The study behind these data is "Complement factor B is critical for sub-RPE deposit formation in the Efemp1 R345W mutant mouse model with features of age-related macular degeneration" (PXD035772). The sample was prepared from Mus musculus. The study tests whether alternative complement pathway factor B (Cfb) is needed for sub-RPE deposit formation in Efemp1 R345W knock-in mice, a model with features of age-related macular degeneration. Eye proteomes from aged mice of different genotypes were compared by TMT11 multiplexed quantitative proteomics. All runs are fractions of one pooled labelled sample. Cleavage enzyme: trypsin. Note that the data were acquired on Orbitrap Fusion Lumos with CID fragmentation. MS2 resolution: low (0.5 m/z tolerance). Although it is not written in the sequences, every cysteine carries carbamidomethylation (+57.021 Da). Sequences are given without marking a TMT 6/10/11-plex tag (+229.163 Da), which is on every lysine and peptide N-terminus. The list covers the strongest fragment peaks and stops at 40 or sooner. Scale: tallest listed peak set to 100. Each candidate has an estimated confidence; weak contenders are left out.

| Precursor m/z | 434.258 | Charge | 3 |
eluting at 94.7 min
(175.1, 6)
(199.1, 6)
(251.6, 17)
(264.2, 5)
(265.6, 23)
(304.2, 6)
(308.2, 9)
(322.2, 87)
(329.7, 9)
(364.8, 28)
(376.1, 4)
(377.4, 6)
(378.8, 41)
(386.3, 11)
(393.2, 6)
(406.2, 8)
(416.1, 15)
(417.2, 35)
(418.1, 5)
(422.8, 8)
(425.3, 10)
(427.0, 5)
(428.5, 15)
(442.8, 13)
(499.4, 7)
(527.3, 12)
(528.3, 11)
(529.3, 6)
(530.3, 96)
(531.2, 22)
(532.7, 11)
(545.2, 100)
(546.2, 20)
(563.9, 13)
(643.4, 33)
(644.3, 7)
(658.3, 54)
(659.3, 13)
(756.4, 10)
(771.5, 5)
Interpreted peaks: y1 +R 175.1 | y2 +E 304.2 | y3 +L 417.2 | y4 +Q 545.2 | y5 +L 658.3 | y5^2+ 329.7 | y6 +L 771.5 | y6^2+ 386.3 | b1 +Y 393.2 | b2 +H 530.3 | b2^2+ 265.6 | b3 +L 643.4 | b3^2+ 322.2 | b4 +L 756.4 | b4^2+ 378.8 | b5^2+ +Q 442.8 | b6^2+ +L 499.4 | b7^2+ +E 563.9 | y4-18 527.3 | y4-18^2+ 264.2 | y6-18^2+ 377.4 | p-18^3+ 428.5 | y3 M+1 418.1 | b2 M+1 531.2 | y4 M+1 546.2 | b3 M+1 644.3 | y5 M+1 659.3
Leading candidate: YHLLQLER
Chance of being right: 99%
Elemental formula: C57[13C]4H98N15[15N]O15
Share of listed intensity explained: 83%
Bond coverage: 7 of 7
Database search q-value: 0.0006
Precursor neutral mass: 1299.752 Da
Residues whose order the peaks leave open: none